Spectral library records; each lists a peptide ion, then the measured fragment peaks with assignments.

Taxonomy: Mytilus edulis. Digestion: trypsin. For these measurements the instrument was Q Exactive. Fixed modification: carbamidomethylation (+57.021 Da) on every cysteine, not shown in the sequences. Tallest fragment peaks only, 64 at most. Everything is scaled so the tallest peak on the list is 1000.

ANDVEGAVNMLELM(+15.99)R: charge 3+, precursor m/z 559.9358
500.281 → 1000 (y4-CH4SO)
613.365 → 828 (y5-CH4SO)
564.280 → 733 (y4)
677.363 → 631 (y5)
858.446 → 440 (y7-CH4SO)
744.405 → 407 (y6-CH4SO)
301.113 → 381 (b3)
371.239 → 344 (y3-CH4SO)
435.236 → 301 (y3)
922.442 → 262 (y7)
175.118 → 245 (y1)
640.254 → 183 (b7-NH3)
657.277 → 181 (b7)
355.161 → 176
186.087 → 168 (b2)
808.408 → 168 (y6)
187.107 → 121
284.085 → 108 (b3-NH3)
201.123 → 107
243.133 → 106 (int LE)
230.076 → 105 (int ND)
258.108 → 104 (int EGA)
136.075 → 104
169.060 → 103 (b2-NH3)
170.091 → 99
120.080 → 98
756.350 → 97 (b8)
870.396 → 92 (b9)
546.266 → 90 (y4-H2O)
482.268 → 90
841.418 → 88
586.245 → 86 (b6)
337.148 → 84
609.208 → 82
612.257 → 81
141.065 → 80
215.138 → 80 (int LE-CO)
241.129 → 80
1085.573 → 78 (y10-CH4SO)
217.136 → 78
400.181 → 78 (b4)
158.092 → 77 (a2)
322.153 → 76 (y2)
709.275 → 76
218.095 → 75
611.206 → 73
214.118 → 73 (int VN)
383.154 → 72 (b4-NH3)
957.509 → 71 (y8-CH4SO)
905.407 → 71
740.335 → 70
634.363 → 70
197.128 → 68
372.186 → 67 (a4)
896.405 → 67
258.155 → 66 (y2-CH4SO)
311.170 → 63
708.280 → 61
622.250 → 61
472.204 → 60
1001.428 → 60 (b10)
329.142 → 60 (int NDV)
286.139 → 59 (int VEG)
143.117 → 59
ID confidence: 99%

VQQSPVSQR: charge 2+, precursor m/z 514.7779
801.420 → 1000 (y7)
72.081 → 963 (immonium V)
586.330 → 670 (y5)
673.362 → 629 (y6)
228.134 → 481 (b2)
117.102 → 427
211.108 → 272 (b2-NH3)
784.397 → 263 (y7-NH3)
456.238 → 214 (y8-H2O^2)
175.119 → 210 (y1)
129.102 → 203
390.208 → 175 (y3)
783.410 → 174 (y7-H2O)
912.454 → 165 (y8-NH3)
293.668 → 162 (y5^2)
86.097 → 148
84.045 → 138 (immonium Q-NH3)
216.097 → 131 (int QS)
101.071 → 125 (immonium Q)
84.081 → 125
240.097 → 116
194.081 → 108
373.182 → 89 (y3-NH3)
197.128 → 75 (int PV)
569.307 → 72 (y5-NH3)
169.134 → 71 (int PV-CO)
356.191 → 70 (b3)
136.076 → 68
392.207 → 67 (y7-H2O^2)
110.071 → 66
489.274 → 61 (y4)
447.725 → 60
200.138 → 60 (a2)
257.123 → 58 (int QQ)
147.113 → 58
239.113 → 57
509.212 → 51
199.071 → 49
129.066 → 32
130.086 → 32
87.056 → 30
198.087 → 29 (int QS-H2O)
327.129 → 26
303.177 → 26 (y2)
267.108 → 25
895.429 → 24
497.250 → 24
929.480 → 23 (y8)
74.061 → 23
655.349 → 22 (y6-H2O)
245.160 → 19
102.055 → 19
157.097 → 18
296.125 → 17
222.087 → 17
289.639 → 17
171.111 → 17
92.111 → 17
284.160 → 17 (int SPV)
768.418 → 16
171.076 → 16
88.040 → 16
443.227 → 15 (b4)
355.994 → 15
ID confidence: 99%

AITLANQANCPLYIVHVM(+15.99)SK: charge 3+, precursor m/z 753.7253
1202.660 → 1000 (y10)
157.133 → 780 (a2)
268.164 → 720 (b3-H2O)
187.143 → 652 (int IT-CO)
286.174 → 633 (b3)
617.305 → 630 (y5)
829.464 → 603 (y7)
1138.662 → 561 (y10-CH4SO)
716.373 → 557 (y6)
185.128 → 546 (b2)
314.145 → 500 (int ANQ)
215.139 → 373 (int IT)
993.516 → 349
381.177 → 332 (y3)
243.107 → 312 (int NQ)
828.472 → 311
1003.503 → 308
1053.383 → 287
992.514 → 275 (y8)
765.449 → 275
652.370 → 262 (y6-CH4SO)
928.510 → 260
949.495 → 248
175.118 → 247
553.306 → 246 (y9^2)
230.076 → 246
201.122 → 240
718.368 → 233
381.249 → 233 (b4-H2O)
480.245 → 232 (y4)
1476.726 → 230 (y12)
317.181 → 227 (y3-CH4SO)
934.493 → 225
601.315 → 222
183.148 → 213 (int PL-CO)
601.830 → 205 (y10^2)
357.213 → 204
1362.674 → 200 (y11)
297.118 → 192
226.081 → 128
197.128 → 127 (int IT-H2O)
809.308 → 124
1183.424 → 122
1132.544 → 120
1483.782 → 119
690.422 → 118
186.086 → 116 (int AN)
576.331 → 116
1189.563 → 115
808.307 → 113
1050.558 → 112
1547.755 → 111 (y13)
211.142 → 109 (int PL)
830.456 → 109
1052.367 → 104
689.418 → 99
241.080 → 99
817.439 → 98
385.180 → 98 (int ANQA)
436.214 → 97
249.159 → 97
234.143 → 96 (y2)
1144.549 → 95
226.117 → 94
ID confidence: 99%

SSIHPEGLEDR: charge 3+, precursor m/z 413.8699
86.096 → 1000 (immonium L/I)
110.071 → 809 (immonium H)
129.102 → 794
815.387 → 737 (y7)
175.118 → 470 (y1)
147.112 → 383
609.322 → 293
338.181 → 282 (int SIH)
130.086 → 275
203.117 → 260
120.080 → 256
136.075 → 252
159.112 → 225
101.071 → 211
589.292 → 203 (y5)
102.055 → 197 (immonium E)
252.124 → 196
166.061 → 193
251.149 → 188
350.133 → 185
147.076 → 177 (a2)
183.112 → 161
698.439 → 161
173.128 → 146
290.144 → 140 (y2)
466.238 → 136
260.196 → 134
244.164 → 121
419.186 → 121 (y3)
320.170 → 117 (int SIH-H2O)
129.066 → 116
612.418 → 115
158.092 → 114 (y1-NH3)
449.211 → 112
446.258 → 111
718.333 → 105 (y6)
234.123 → 103
218.058 → 103
251.120 → 101
201.032 → 98
104.053 → 96
476.727 → 88 (y8^2)
197.128 → 88
408.197 → 88 (y7^2)
494.277 → 85
326.171 → 85
331.233 → 84
223.155 → 81
253.116 → 80
182.128 → 80
127.086 → 79
467.722 → 76 (y8-H2O^2)
439.255 → 73
488.283 → 72
279.098 → 72
213.085 → 71
157.133 → 71
87.055 → 71
190.064 → 69
143.117 → 67
199.179 → 64
201.123 → 63
623.318 → 62
116.071 → 60
ID confidence: 99%

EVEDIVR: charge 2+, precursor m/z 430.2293
86.097 → 1000 (immonium L/I)
183.112 → 829
175.118 → 511 (y1)
201.123 → 470 (a2)
631.339 → 418 (y5)
72.081 → 406 (immonium V)
502.298 → 369 (y4)
387.270 → 317 (y3)
632.365 → 290
102.055 → 275 (a1)
274.186 → 269 (y2)
199.180 → 231
84.045 → 190 (immonium E-H2O)
613.328 → 179 (y5-H2O)
211.107 → 142 (b2-H2O)
136.075 → 140
120.081 → 115
74.060 → 96
257.161 → 84 (y2-NH3)
245.076 → 79 (int ED)
285.134 → 79
745.446 → 75
561.334 → 73
338.181 → 65
229.117 → 63 (b2)
158.092 → 62 (y1-NH3)
110.071 → 58
70.065 → 57
501.243 → 57
138.091 → 57
227.175 → 53
227.066 → 48 (int ED-H2O)
312.154 → 42
588.273 → 42
340.149 → 41 (b3-H2O)
116.071 → 40
101.071 → 38
156.101 → 37
358.159 → 36 (b3)
455.176 → 36 (b4-H2O)
386.181 → 35
490.297 → 34
223.107 → 34
368.169 → 31
171.112 → 31
519.271 → 30
129.102 → 30
60.056 → 29
155.117 → 28
142.097 → 28
412.228 → 28
409.176 → 25
84.081 → 25
115.086 → 24
133.043 → 24
197.127 → 24
147.112 → 23
185.128 → 23
321.155 → 23
112.087 → 22 (immonium R-NH3)
213.158 → 22 (int IV)
239.112 → 22
187.143 → 22
730.401 → 22 (y6)
ID confidence: 99%

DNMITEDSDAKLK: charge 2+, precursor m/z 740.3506
230.076 → 1000 (b2)
1006.501 → 578 (y9)
129.102 → 308 (y1-H2O)
361.116 → 247 (b3)
804.385 → 236
1119.583 → 207 (y10)
305.090 → 198
989.515 → 151
228.133 → 138
147.112 → 127 (y1)
287.080 → 116
905.455 → 116 (y8)
1060.548 → 115
860.390 → 111
185.055 → 108
459.326 → 98 (y4)
1189.574 → 92
776.410 → 87 (y7)
104.053 → 87 (immonium M)
661.381 → 85 (y6)
333.120 → 82 (a3)
218.058 → 81
1061.473 → 76
1053.491 → 74
136.075 → 74
175.118 → 73
875.466 → 70
202.081 → 70 (a2)
217.135 → 65
388.290 → 65 (y3)
110.071 → 62
130.086 → 61 (y1-NH3)
268.092 → 60
183.112 → 36
513.256 → 35
601.206 → 34
1124.542 → 32
260.196 → 32 (y2)
157.060 → 31
102.055 → 31 (immonium E)
691.386 → 30
988.482 → 30 (y9-H2O)
357.176 → 30
200.138 → 29 (int AK)
244.092 → 29
774.424 → 29
120.080 → 29
1251.609 → 28
231.098 → 28 (int TE)
216.097 → 28
619.218 → 27
435.271 → 26
1006.309 → 26
1250.641 → 26
548.179 → 25
838.414 → 25
842.374 → 25
429.126 → 25
215.138 → 24 (int IT)
474.204 → 24 (b4)
815.454 → 23
213.049 → 23 (b2-NH3)
512.167 → 22
530.166 → 22
ID confidence: 99%